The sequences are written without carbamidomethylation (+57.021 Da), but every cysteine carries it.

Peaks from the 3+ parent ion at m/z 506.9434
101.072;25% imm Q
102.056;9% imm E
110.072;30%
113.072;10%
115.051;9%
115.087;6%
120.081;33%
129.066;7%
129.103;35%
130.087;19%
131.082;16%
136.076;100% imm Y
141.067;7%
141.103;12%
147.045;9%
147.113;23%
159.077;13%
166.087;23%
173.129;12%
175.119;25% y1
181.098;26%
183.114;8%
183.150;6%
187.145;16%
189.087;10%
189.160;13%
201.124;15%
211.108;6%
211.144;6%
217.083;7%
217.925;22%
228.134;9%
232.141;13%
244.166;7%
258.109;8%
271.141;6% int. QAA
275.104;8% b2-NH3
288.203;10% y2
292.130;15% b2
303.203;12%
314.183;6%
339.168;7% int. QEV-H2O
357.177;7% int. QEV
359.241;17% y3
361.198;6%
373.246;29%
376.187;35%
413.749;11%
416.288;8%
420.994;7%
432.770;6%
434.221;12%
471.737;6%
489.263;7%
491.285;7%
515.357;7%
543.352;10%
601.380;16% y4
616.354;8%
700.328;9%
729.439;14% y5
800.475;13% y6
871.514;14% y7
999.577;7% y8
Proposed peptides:
  YQEVQAAQK(gg)ALR	fairly confident
Modified residues: a diglycine remnant of ubiquitin on K9
Elemental formula: C65H107N21O21
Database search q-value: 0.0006
Source protein: Laminin subunit gamma-3 (LAMC3, Q9Y6N6)
Precursor neutral mass: 1517.808 Da

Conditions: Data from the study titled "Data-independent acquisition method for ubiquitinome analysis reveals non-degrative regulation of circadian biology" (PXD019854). Sample organism: Homo sapiens. The study develops a data-independent acquisition workflow for antibody-enriched diGly (ubiquitin remnant) peptides and applies it to TNF signaling and the circadian ubiquitinome in human cell lines. Conditions of this sample: strain: U2OS; material: cells; treatment: MG132 (proteasome inhibitor); dose: 10 µM; time: 4 h; medium: DMEM with 10% fetal bovine serum; extract: diGly (K-ε-GG) antibody enrichment; fraction: pool P1. Proteolysis was carried out with trypsin. Instrument: Q Exactive, HCD.